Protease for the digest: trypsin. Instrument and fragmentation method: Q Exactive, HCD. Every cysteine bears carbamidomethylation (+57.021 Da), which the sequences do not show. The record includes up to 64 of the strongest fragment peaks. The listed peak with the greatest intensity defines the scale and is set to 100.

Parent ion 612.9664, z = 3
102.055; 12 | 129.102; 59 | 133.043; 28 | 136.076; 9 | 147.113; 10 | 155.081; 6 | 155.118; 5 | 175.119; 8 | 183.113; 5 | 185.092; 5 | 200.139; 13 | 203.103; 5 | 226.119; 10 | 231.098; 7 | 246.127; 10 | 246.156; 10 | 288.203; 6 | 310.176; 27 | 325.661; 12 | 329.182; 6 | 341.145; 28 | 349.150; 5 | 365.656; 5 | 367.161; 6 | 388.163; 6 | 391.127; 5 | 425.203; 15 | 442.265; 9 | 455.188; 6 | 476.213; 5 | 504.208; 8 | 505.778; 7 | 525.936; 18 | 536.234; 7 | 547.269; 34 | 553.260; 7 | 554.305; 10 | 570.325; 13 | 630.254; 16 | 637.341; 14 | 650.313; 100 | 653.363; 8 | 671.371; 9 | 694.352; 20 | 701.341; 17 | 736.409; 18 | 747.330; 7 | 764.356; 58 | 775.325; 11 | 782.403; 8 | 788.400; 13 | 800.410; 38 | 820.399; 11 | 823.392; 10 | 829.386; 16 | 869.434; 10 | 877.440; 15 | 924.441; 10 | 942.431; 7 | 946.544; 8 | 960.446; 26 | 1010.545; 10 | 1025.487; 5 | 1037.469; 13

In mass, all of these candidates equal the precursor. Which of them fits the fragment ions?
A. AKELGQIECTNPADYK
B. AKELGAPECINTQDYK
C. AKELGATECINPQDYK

Pick C, AKELGATECINPQDYK. Matched b and y ions by option: 7 for A, 9 for B and 16 for C.

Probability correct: 99%
Interpreted peaks: [(102.06, "immonium E"), (129.10, "y1-H2O"), (133.04, "immonium C(cam)"), (136.08, "immonium Y"), (147.11, "y1"), (183.11, "b2-NH3"), (200.14, "b2"), (203.10, "internal-TE-CO"), (226.12, "internal-PQ"), (231.10, "internal-TE"), (310.18, "y2"), (325.66, "y5++"), (329.18, "b3"), (341.15, "internal-PQD"), (388.16, "internal-CIN"), (391.13, "internal-TEC"), (425.20, "y3"), (442.27, "b4"), (455.19, "internal-NPQD"), (504.21, "internal-TECI"), (536.23, "y4-NH3"), (553.26, "y4"), (570.33, "b6"), (650.31, "y5"), (653.36, "b7-H2O"), (671.37, "b7"), (747.33, "y6-NH3"), (764.36, "y6"), (782.40, "b8-H2O"), (800.41, "b8"), (877.44, "y7"), (942.43, "b9-H2O"), (960.45, "b9"), (1037.47, "y8")]